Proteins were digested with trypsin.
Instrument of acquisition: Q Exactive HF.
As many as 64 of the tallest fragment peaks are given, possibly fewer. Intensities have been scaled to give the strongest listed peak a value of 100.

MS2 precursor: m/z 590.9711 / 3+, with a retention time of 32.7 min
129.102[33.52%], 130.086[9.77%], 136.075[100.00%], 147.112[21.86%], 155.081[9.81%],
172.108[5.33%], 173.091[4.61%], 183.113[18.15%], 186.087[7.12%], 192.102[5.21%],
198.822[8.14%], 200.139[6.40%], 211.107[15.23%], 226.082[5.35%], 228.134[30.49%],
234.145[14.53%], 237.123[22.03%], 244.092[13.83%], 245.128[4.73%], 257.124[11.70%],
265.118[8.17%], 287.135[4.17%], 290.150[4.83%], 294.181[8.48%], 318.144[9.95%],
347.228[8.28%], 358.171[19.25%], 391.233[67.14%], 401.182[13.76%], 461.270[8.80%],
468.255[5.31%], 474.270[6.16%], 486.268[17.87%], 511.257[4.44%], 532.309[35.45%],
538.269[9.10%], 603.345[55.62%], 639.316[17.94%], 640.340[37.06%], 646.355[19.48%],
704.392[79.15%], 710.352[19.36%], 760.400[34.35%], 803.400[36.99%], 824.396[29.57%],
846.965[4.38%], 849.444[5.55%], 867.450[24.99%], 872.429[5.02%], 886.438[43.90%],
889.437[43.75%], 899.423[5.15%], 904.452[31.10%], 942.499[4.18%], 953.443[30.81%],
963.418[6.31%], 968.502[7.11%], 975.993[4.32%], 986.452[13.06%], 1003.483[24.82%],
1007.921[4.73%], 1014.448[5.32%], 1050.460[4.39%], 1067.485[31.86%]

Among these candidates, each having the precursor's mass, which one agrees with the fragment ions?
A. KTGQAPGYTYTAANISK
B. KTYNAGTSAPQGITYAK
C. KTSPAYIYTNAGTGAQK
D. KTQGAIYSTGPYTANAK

Option A: KTGQAPGYTYTAANISK. How many b and y ions does each candidate match? 13 for A, 1 for B, 1 for C and 3 for D.

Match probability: 0.99
Ions assigned: 147.112 y1, 234.145 y2, 347.228 y3, 461.270 y4, 532.309 y5, 603.345 y6, 704.392 y7, 867.450 y8, 968.502 y9, 486.268 b5, 640.340 b7, 803.400 b8, 904.452 b9, 129.102 y1-18, 130.086 y1-17, 849.444 y8-18, 468.255 b5-18, 886.438 b9-18, 155.081 int(PG), 173.091 int(TA), 186.087 int(GQ), 237.123 int(YT-28), 257.124 int(GQA), 265.118 int(YT), 287.135 int(TGQ), 318.144 int(PGY), 358.171 int(TGQA), 136.075 imm(Y)
Another precursor seems to contribute: INENATM(ox)PFK (2+), giving 228.134 b2, 294.181 y2, 391.233 y3, 538.269 y4, 639.316 y5, 710.352 y6, 824.396 y7, 953.443 y8, 1067.485 y9